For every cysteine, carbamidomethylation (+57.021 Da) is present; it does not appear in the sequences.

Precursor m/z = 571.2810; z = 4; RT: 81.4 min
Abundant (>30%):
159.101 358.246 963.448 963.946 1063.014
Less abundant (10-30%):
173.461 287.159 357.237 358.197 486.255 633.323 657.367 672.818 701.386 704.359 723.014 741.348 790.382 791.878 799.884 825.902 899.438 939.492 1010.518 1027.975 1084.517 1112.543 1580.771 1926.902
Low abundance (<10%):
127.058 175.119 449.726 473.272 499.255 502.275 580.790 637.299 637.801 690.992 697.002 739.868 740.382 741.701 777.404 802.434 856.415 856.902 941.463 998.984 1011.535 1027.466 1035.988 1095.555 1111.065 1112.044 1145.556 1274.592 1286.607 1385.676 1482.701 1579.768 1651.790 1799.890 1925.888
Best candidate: VLAGDVETHAEM(ox)VHGAFQAQR (almost certain)
Modified residues: oxidation on M12; Calculated monoisotopic mass: 2281.0910 Da; Precursor error: +1.7 ppm; Matched intensity: 55%; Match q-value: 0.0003; Protein: Adenylyl cyclase-associated protein 2 (Cap2, Q9CYT6); Species: Mus musculus; Stretches of unproven order: A3-G4, V6-E7, E11-M12, H14-G15
Identified fragments: 159.101 [z1], 175.119 [y1], 287.159 [z2], 357.237 [c4-H], 358.197 [z3], 358.246 [c4], 449.726 [z8²⁺], 473.272 [c5], 486.255 [z4], 499.255 [z9²⁺], 502.275 [y4], 633.323 [z5], 637.299 [z11²⁺], 637.801 [z11²⁺ M+1], 672.818 [z12²⁺], 701.386 [c7], 704.359 [z6], 723.014 [z20³⁺], 741.348 [z13²⁺], 777.404 [y7], 790.382 [c15²⁺], 791.878 [z14²⁺], 802.434 [c8], 825.902 [c16²⁺], 899.438 [c17²⁺], 939.492 [c9], 998.984 [c19²⁺], 1027.466 [z19²⁺], 1063.014 [c20²⁺], 1145.556 [z10+H], 1274.592 [z11+H], 1286.607 [c12], 1385.676 [c13], 1482.701 [z13+H], 1579.768 [c15]

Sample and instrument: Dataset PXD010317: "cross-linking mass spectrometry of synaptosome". Origin (species): Mus musculus. Conditions of this sample: run type: fraction series; strain: C57BL/6; material: cerebellum; extract: synaptosome fraction; treatment: DSSO cross-linking; fraction: SCX fraction 18. The peptides come from proteins digested with trypsin. Data were collected with ETD fragmentation on LTQ Orbitrap Elite.